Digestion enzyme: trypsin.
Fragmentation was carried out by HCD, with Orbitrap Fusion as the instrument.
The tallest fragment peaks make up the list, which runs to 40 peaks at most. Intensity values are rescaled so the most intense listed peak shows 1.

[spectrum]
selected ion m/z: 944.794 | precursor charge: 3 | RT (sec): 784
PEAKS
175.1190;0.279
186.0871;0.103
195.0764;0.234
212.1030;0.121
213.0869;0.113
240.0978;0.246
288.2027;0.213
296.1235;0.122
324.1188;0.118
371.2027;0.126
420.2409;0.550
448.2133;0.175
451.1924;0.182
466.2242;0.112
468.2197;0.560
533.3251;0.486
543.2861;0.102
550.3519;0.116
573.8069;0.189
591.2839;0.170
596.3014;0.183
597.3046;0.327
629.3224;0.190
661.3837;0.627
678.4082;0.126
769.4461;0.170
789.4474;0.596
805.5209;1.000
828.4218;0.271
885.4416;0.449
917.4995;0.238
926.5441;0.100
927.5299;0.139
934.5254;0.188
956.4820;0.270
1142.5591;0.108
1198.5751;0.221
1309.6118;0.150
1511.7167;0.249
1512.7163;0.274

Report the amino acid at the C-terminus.
Arginine (R).

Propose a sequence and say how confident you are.
[TMTpro]-DLQQQM[Oxidation]EQGQQGGQAGPGQEELR, probability 90%

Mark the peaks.
ion	m/z
y1	175.1190
internal-QG	186.0871
internal-GPG	212.1030
y2	288.2027
b1	420.2409
b2	533.3251
y12-NH3 2+	591.2839
b3	661.3837
b4	789.4474
y7	828.4218
y8	885.4416
b5	917.4995
y9	956.4820
y12	1198.5751
y13-NH3	1309.6118
y15	1511.7167
y15 13C	1512.7163

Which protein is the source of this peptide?
Spectrin repeat containing nuclear envelope protein 1 (Syne1, A0ABK0LEP2), residues 1281 to 1303; the same sequence is also encoded elsewhere (other genes: 2).

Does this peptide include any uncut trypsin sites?
Count: 0.

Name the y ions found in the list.
y1, y2, y7, y8, y9, y12 and y15.

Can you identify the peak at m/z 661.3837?
That peak, m/z 661.3837, is b3: the first 3 residues (DLQ), charge 1+.